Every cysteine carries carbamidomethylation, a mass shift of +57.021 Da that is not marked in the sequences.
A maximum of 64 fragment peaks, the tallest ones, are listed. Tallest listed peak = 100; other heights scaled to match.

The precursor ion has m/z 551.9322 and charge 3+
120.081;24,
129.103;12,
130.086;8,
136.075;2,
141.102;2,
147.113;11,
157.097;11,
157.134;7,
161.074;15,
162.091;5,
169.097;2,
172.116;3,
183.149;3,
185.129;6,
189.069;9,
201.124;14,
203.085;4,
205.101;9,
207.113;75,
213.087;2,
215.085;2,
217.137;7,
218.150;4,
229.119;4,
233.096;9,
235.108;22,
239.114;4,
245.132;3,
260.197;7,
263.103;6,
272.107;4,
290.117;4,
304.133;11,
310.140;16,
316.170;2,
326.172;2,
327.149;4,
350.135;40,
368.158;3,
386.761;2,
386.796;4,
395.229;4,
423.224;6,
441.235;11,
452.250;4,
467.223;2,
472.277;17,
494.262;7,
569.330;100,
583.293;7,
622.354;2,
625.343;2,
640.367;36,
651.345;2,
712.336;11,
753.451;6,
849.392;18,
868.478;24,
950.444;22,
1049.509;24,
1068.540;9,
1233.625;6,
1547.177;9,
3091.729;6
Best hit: GMTMAIVTHEMSFAK
Certainty: 0.99
Competing matches: -
Precursor mass error: +1.4 ppm; Intensity explained: 30%; Bonds covered: 11 of 14; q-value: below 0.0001; Precursor neutral mass: 1652.775 Da; Residues the ladder does not order: G1-M2, A5-I6, S12-F13
Fragment ions: y9 = 1049.509, imm(F) = 120.081, y8 = 950.444, y7 = 849.392, a2 = 161.074, y2-NH3 = 201.124, y1-H2O = 129.103, y6 = 712.336, internal TMA = 304.133, y1 = 147.113, b2 = 189.069, y1-NH3 = 130.086, y5 = 583.293, y11 = 1233.625, b3 = 290.117, y4 = 452.250, y2 = 218.150, b3-H2O = 272.107, internal THE = 368.158, internal MAI = 316.170, internal VTHE = 467.223
Looks chimeric with: SFDIAPPDLK [z=2] - b2 = 235.108, y2 = 260.197, b3 = 350.135, y4 = 472.277, y5 = 569.330, y6 = 640.367, y7 = 753.451, y8 = 868.478

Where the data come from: Sample details: organism: Treponema phagedenis; material: cell pellet. The protein sample was treated with trypsin for digestion. The mass spectrometer was Q Exactive.